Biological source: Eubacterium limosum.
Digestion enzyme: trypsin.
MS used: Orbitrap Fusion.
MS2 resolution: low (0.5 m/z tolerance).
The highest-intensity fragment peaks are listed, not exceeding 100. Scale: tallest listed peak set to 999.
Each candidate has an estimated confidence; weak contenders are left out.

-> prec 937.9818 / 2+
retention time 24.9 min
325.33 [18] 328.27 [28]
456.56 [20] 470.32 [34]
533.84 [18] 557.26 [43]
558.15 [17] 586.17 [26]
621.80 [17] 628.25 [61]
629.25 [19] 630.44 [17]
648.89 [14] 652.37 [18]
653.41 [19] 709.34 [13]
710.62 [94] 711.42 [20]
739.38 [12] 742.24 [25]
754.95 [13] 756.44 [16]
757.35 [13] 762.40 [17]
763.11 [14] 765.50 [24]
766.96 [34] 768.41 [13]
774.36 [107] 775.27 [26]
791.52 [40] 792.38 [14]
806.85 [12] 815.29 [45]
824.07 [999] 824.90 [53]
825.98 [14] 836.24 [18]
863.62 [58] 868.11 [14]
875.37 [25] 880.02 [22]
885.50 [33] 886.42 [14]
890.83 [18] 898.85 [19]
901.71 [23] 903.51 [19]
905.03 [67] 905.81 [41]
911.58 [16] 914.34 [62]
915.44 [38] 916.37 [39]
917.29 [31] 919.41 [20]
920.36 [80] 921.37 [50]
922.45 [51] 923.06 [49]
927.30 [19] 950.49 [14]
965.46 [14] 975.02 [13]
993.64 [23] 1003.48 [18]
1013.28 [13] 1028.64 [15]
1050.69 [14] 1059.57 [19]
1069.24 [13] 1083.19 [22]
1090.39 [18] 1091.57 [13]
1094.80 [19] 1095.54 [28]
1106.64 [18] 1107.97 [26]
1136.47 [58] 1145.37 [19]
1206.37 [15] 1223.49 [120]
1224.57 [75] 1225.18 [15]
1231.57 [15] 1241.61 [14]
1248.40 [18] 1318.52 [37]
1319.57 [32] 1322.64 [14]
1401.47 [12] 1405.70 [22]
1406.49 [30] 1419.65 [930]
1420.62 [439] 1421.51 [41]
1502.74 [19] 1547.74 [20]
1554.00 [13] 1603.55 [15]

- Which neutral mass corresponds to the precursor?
  1873.949 Da, where the mass equals 2 times (m/z − 1.00728).

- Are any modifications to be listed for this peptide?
  No modification to report.

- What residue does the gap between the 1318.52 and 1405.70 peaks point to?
  The gap amounts to 87.18; the matching residue is serine (S) at residue mass 87.03.

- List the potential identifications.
  IDVKPVSSEEYASPTPR [99%]

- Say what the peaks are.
  b3 (328.27) | y4 (470.32) | y5 (557.26) | y5 M+1 (558.15) | y6 (628.25) | y6 M+1 (629.25) | y13^2+ (710.62) | y7-NH3 or y14^2+ (774.36) | y15^2+ (824.07) | y8 (920.36) | y8 M+1 (921.37) | y10 (1136.47) | y11 (1223.49) | y11 M+1 (1224.57) | b12 (1318.52) | b12 M+1 (1319.57) | b13 (1405.70) | y13 (1419.65) | y13 M+1 (1420.62) | y14 (1547.74)